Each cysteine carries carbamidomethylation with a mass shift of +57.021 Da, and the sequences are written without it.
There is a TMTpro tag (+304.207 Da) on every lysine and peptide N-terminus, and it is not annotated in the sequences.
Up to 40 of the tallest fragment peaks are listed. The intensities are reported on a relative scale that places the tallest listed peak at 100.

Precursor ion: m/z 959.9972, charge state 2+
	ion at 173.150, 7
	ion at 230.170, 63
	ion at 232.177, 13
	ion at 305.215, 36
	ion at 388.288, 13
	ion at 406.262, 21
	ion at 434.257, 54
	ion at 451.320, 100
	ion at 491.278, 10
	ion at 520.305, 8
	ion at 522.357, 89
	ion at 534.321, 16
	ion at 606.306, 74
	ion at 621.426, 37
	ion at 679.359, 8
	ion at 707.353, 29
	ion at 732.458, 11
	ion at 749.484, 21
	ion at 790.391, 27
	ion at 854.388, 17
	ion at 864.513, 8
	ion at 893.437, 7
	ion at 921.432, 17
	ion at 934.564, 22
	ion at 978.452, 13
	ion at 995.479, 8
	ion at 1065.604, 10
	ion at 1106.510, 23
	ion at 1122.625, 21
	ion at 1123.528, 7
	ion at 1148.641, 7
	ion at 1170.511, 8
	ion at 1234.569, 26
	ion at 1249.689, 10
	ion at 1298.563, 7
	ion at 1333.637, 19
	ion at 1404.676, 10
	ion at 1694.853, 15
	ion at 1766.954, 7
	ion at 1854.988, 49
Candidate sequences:
1. EGDTM[+15.9949]MGQQVAK, secure, 99%
Modifications: oxidation on M5 | Elemental formula: C67[13C]14H137N17[15N]4O27S2 | Calculated monoisotopic mass: 1917.9785 Da | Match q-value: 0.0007 | From protein: Prostaglandin reductase 1 (PTGR1, Q14914) | Location: 59-70 | Taxon: Homo sapiens
Ion assignments:
- y1 +K, 451.320
- y2 +A, 522.357
- y3 +V, 621.426
- y4 +Q, 749.484
- y6 +GQ, 934.564
- y7 +M, 1065.604
- b1 +E, 434.257
- b2 +G, 491.278
- b3 +D, 606.306
- b4 +T, 707.353
- b5 +M[+15.9949], 854.388
- b8 +MGQ, 1170.511
- b9 +Q, 1298.563
- y4-NH3, 732.458
- y8-CH4SO, 1148.641
- y9-CH4SO, 1249.689
- b5-CH4SO, 790.391
- b6-CH4SO, 921.432
- b7-CH4SO, 978.452
- b8-CH4SO, 1106.510
- b9-CH4SO, 1234.569
- b10-CH4SO, 1333.637
- b11-CH4SO, 1404.676
- a1, 406.262
- a4, 679.359
- cleaved tag, 305.215

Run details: Material from Homo sapiens was analysed. The peptides come from proteins digested with trypsin.